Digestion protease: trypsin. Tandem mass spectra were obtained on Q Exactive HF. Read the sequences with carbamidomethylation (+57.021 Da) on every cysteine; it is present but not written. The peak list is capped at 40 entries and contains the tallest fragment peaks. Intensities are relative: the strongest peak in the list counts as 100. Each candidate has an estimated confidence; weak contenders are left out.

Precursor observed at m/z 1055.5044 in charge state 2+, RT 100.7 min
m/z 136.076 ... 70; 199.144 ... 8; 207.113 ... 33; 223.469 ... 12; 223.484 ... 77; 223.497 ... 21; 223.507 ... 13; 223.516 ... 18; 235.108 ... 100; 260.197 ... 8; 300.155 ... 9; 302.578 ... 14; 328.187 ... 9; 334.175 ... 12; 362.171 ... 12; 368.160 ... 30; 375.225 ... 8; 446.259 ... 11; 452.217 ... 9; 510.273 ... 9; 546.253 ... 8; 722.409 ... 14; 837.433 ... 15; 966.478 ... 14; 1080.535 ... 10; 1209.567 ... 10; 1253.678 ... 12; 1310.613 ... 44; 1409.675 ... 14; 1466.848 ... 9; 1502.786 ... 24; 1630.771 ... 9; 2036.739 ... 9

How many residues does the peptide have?
18 residues in total.

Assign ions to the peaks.
y2 +LK at 260.20; y3 +D at 375.23; y4 +A at 446.26; y6 +YL at 722.41; y7 +D at 837.43; y8 +E at 966.48; y9 +N at 1080.54; y10 +E at 1209.57; y11 +T at 1310.61; y12 +V at 1409.68; b2 +YA at 235.11; b3 +V at 334.18; a2 at 207.11; int LAD at 300.16; int FGY at 368.16; immonium Y at 136.08

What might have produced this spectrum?
1) YAVFGYVTENEDYLADLK, 0.99